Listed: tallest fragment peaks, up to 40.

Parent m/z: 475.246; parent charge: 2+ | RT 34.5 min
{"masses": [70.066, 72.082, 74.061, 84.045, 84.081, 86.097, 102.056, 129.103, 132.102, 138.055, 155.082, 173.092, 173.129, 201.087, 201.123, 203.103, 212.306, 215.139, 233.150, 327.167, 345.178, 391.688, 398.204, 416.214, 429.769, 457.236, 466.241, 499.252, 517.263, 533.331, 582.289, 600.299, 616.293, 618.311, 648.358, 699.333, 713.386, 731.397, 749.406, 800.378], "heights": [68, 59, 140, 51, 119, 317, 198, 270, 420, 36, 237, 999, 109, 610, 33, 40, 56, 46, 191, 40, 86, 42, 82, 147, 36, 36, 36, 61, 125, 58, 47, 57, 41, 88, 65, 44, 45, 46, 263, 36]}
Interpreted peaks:
- immonium T, 74.061
- immonium E-H2O, 84.045
- immonium K-NH3, 84.081
- immonium L/I, 86.097
- immonium E, 102.056
- y1, 132.102
- a2, 173.092
- b2, 201.087
- TT internal, 203.103
- y2-H2O, 215.139
- y2, 233.150
- TDK-H2O internal, 327.167
- TDK internal, 345.178
- TDKA internal, 416.214
- precursor-H2O++, 466.241
- y5, 533.331
- b6, 616.293
- y6, 648.358
- b7-H2O, 699.333
- y7-H2O, 731.397
- y7, 749.406
- b8-H2O, 800.378
What it could be:
1. AETDKATTL, 0.99
Calculated monoisotopic mass: 948.4764 Da | Matched intensity: 73% | Backbone bonds with an ion: 6 of 8 | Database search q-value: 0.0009 | Organism: Homo sapiens | Residues the ladder does not order: A1-E2, K5-A6

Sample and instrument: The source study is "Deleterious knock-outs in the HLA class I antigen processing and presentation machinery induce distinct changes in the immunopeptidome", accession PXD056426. The sample under study is from Homo sapiens. Experimental condition: strain: HAP1; material: cultured cells; extract: HLA class I immunopeptides (W6/32 immunoprecipitation). Data were acquired on peptides that had not been treated with a protease. Mass spectrometer: Q Exactive HF. Fragmentation method: HCD.